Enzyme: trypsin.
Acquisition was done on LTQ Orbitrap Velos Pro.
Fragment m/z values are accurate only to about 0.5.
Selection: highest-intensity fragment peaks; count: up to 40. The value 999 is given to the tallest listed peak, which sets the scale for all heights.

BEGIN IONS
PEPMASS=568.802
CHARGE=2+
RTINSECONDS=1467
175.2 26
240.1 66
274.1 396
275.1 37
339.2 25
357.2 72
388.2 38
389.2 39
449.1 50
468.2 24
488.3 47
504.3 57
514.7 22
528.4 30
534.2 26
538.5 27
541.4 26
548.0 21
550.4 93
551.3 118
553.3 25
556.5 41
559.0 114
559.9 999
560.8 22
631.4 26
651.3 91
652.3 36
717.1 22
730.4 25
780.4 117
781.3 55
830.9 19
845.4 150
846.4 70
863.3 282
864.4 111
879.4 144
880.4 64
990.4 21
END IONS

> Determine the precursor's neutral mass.
M = (m/z − 1.00728) × 2 = 1135.589 Da.

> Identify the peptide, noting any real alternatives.
EKVEYVDVR - 0.99

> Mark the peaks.
y1 175.2, y2 274.1, y3 389.2, y4 488.3, y5 651.3, y6 780.4, y7 879.4, y8^2 504.3, b3 357.2, b7 863.3, y8-NH3 990.4, b2-H2O 240.1, b3-H2O 339.2, b4-H2O 468.2, b5-H2O 631.4, b6-H2O 730.4, b7-H2O 845.4, precursor-H2O^2 559.9, y5 isotope 652.3, y6 isotope 781.3, b7 isotope 864.4, y7 isotope 880.4

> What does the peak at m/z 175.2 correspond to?
The signal at m/z 175.2 is annotated y1: the last residue (R), charge 1+.

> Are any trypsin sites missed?
1, after K2.

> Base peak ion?
The ion precursor-H2O^2 accounts for m/z 559.9: the whole peptide after loss of water.